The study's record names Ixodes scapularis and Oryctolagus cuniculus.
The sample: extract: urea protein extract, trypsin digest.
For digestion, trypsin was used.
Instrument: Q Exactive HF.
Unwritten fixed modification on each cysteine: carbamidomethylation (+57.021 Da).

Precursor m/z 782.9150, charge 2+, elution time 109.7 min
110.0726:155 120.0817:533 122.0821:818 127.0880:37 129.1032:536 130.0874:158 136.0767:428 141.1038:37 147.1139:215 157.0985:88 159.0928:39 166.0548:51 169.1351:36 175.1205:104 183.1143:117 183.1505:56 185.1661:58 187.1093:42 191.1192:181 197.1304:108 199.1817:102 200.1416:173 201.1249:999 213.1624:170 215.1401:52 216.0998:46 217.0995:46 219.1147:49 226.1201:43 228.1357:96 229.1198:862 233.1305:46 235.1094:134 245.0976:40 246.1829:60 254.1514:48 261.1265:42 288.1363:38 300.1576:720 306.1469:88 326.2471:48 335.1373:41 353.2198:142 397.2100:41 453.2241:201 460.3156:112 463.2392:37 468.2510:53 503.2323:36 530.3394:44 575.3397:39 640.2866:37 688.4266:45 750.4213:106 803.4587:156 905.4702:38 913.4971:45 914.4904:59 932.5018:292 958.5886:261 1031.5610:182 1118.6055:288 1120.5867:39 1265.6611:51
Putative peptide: DIAFSVEDLDTIVK (confidence 99%)
Molecular formula: C70H113N15O25; Calculated monoisotopic mass: 1563.8032 Da; Matched intensity: 62%; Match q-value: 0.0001; Precursor neutral mass: 1563.815 Da; Residues whose order the peaks leave open: D1-I2, T11-I12
Fragment annotation: [(120.08, "imm F"), (129.10, "y1-H2O"), (130.09, "y1-NH3"), (147.11, "y1"), (185.17, "int(IV-CO)"), (187.11, "int(SV)"), (191.12, "int(AF-CO)"), (197.13, "int(TI-H2O)"), (201.12, "a2"), (213.16, "int(IV)"), (215.14, "int(TI)"), (217.10, "int(FS-H2O)"), (219.11, "int(AF)"), (229.12, "b2"), (235.11, "int(FS)"), (246.18, "y2"), (288.14, "int(AFS-H2O)"), (300.16, "b3"), (306.15, "int(AFS)"), (460.32, "y4"), (575.34, "y5"), (688.43, "y6"), (803.46, "y7"), (914.49, "y8-H2O"), (932.50, "y8"), (1031.56, "y9"), (1118.61, "y10"), (1265.66, "y11")]